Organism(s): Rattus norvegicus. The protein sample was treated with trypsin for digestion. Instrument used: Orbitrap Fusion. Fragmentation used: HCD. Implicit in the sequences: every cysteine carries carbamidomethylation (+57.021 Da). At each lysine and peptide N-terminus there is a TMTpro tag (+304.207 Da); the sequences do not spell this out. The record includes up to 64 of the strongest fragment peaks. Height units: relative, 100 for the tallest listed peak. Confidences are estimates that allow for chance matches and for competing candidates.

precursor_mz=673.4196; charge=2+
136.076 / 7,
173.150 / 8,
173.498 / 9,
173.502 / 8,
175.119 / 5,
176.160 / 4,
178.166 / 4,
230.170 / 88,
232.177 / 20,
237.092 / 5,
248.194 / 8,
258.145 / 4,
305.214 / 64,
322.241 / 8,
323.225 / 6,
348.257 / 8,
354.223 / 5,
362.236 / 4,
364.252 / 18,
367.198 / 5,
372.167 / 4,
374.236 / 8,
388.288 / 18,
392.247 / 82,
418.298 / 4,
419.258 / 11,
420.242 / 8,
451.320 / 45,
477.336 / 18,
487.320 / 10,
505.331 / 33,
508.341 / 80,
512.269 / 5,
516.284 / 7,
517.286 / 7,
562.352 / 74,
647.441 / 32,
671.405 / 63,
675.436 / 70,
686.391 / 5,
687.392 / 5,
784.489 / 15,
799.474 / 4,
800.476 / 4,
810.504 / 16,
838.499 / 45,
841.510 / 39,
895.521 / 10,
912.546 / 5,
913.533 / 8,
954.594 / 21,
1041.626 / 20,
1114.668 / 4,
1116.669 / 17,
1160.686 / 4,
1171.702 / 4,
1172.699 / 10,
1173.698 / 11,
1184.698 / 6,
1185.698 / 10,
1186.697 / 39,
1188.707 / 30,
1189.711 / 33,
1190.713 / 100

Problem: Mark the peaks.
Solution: {"451.32": "y1", "508.34": "y2", "671.41": "y3", "784.49": "y4", "841.51": "y5", "954.59": "y6", "392.25": "b1", "505.33": "b2", "562.35": "b3", "675.44": "b4", "838.50": "b5", "895.52": "b6", "487.32": "b2-18", "364.25": "a1", "477.34": "a2", "647.44": "a4", "810.50": "a5", "136.08": "imm(Y)", "305.21": "tag ion"}

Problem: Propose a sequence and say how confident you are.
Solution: SLGLYGK
Conf.: very strong, 99%

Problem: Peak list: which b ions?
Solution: b1, b2, b3, b4, b5 and b6.

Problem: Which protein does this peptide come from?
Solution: Glutathione S-transferase P (Gstp1, P04906), residues 76 to 82; the same sequence is also encoded elsewhere (other genes: 2).

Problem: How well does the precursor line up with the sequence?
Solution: Theory gives m/z 673.4204; the error is then -1.2 ppm.

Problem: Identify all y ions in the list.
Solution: y1, y2, y3, y4, y5 and y6.